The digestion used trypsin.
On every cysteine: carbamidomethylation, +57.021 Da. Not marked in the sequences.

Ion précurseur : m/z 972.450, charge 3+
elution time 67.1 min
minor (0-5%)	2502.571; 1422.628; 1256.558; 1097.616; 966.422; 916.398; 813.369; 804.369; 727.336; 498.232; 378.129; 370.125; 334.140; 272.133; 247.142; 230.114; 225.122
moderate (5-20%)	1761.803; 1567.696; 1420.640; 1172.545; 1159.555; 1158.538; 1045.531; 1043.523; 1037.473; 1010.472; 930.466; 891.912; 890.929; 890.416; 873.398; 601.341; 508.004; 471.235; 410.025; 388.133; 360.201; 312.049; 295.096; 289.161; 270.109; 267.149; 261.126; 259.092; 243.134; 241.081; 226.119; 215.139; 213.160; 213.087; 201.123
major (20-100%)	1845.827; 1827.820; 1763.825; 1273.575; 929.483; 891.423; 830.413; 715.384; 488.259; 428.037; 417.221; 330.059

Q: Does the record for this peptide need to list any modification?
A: Nope.

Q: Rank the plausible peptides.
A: VLEEEGFSAADTVFFDDNVDNIAGANR, probability 0.99

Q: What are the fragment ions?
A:
y8	830.413
y5	488.259
y7	715.384
y4	417.221
b8	891.423
y9	929.483
y12	1273.575
y13	1420.640
y14	1567.696
y2	289.161
y10	1043.523
internal-LE	243.134
internal-EE-H2O	241.081
y6	601.341
y5-NH3	471.235
y11	1158.538
internal-TV	201.123
b2	213.160
internal-LE-CO	215.139
internal-EEE	388.133
internal-EE	259.092
y3	360.201
b8-H2O	873.398
b7	804.369
internal-FDD	378.129
internal-EGF	334.140
y12-NH3	1256.558
y2-NH3	272.133
internal-VF	247.142
internal-SAA	230.114
internal-LE-H2O	225.122
internal-EEE-H2O	370.125

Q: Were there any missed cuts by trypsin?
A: It has none.

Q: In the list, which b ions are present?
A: b2, b7 and b8.

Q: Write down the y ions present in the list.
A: y2, y3, y4, y5, y6, y7, y8, y9, y10, y11, y12, y13 and y14.

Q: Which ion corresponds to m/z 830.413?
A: m/z 830.413 is assigned as y8, that is, the last 8 residues (DNIAGANR), charge 1+.